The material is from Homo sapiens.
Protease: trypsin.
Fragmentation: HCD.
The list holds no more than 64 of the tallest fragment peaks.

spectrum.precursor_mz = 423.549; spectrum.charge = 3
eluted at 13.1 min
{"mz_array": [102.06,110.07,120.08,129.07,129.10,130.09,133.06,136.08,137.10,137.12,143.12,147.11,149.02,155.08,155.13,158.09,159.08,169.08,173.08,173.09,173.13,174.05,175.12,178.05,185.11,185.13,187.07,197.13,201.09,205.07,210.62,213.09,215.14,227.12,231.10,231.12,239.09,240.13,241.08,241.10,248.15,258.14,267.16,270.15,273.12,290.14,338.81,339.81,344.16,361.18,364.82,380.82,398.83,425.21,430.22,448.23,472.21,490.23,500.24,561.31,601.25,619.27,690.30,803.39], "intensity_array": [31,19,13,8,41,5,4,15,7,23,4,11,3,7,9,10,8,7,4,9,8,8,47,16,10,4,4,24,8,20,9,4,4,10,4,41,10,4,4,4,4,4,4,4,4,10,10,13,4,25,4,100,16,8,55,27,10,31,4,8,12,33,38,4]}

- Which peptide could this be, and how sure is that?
  EAKHIAEEADR, near certain

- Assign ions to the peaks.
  [(175.12, "y(1)"), (690.30, "y(6)"), (619.27, "y(5)"), (102.06, "a(1)"), (490.23, "y(4)"), (448.23, "b(4)-H2O"), (361.18, "y(3)"), (110.07, "immonium H"), (601.25, "y(5)-H2O"), (158.09, "y(1)-NH3"), (290.14, "y(2)"), (472.21, "y(4)-H2O"), (173.09, "a(2)"), (561.31, "b(5)-H2O"), (201.09, "b(2)"), (273.12, "y(2)-NH3"), (344.16, "y(3)-NH3"), (803.39, "y(7)")]

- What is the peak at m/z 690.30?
  m/z: 690.30 | Ion: y(6) | Description: the last 6 residues (AEEADR), charge 1+